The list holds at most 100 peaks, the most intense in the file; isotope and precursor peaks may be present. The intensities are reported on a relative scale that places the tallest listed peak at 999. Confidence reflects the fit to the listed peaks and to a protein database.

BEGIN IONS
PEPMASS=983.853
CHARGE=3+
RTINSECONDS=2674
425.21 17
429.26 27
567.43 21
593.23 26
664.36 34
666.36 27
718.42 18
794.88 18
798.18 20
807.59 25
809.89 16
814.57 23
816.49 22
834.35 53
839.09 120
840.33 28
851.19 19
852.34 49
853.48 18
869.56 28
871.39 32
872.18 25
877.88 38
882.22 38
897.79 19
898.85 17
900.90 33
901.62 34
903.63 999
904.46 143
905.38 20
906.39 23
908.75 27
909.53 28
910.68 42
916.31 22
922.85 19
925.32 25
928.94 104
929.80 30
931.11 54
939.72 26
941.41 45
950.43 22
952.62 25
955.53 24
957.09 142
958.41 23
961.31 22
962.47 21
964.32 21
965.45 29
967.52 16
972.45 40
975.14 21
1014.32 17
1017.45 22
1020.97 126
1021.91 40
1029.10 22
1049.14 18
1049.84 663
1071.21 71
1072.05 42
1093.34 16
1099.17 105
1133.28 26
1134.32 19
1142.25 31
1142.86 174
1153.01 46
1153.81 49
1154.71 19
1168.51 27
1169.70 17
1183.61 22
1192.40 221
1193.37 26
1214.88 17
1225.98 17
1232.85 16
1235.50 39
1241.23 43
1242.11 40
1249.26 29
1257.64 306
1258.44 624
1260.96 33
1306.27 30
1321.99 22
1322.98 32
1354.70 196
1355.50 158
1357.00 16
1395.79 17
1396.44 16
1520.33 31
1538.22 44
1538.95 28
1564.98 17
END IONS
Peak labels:
ion	m/z
y(5)	664.36
y(16)^2	928.94
y(18)^2 +AL	1020.97
y(19)^2 +G	1049.84
y(20)^2 +V	1099.17
y(21)^2 +S	1142.86
y(24)^2 +EVV	1306.27
y(25)^2 +P	1354.70
y(25)^3	903.63
b(7)	666.36
b(9) +SV	852.34
b(10) +G	909.53
y(22)^2 or b(24)^2	1192.40
b(9) M+1	853.48
Match: AGIPEVVSVGALDM(ox)VNFGAIETVPEKYK, high, 90%
Modified residues: oxidation on M14
Cleavages seen: 8 of 27
Species: Acetobacterium wieringae
Neutral mass: 2948.537 Da

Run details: Species in the dataset: Acetobacterium wieringae and Anaerotignum neopropionicum DSM 3847. The study asks how a synthetic co-culture of the carboxydotrophic acetogen Acetobacterium wieringae strain JM and the propionigenic Anaerotignum neopropionicum converts carbon monoxide into propionate. Co-cultures grown on CO with acetate were sampled for proteomics at the acetogenic phase (day 4) and at later propionigenic phases (days 11 and 15); gel lanes were cut into slices and measured separately. Conditions of this sample: strain: Acetobacterium wieringae strain JM + Anaerotignum neopropionicum DSM 3847; material: cell pellet; treatment: carbon monoxide with 20 mM acetate; medium: basal medium with 1 mM formate, 0.1 g/L yeast extract, 20 mM acetate, CO/N2/CO2 (50:30:20) headspace; time: day 4; extract: SDS lysate, in-gel trypsin digest; fraction: gel slice 2. The digest was prepared with trypsin. Tandem mass spectra were obtained on LTQ Orbitrap by means of CID fragmentation. Low-resolution MS/MS; allow 0.5 m/z on fragment masses.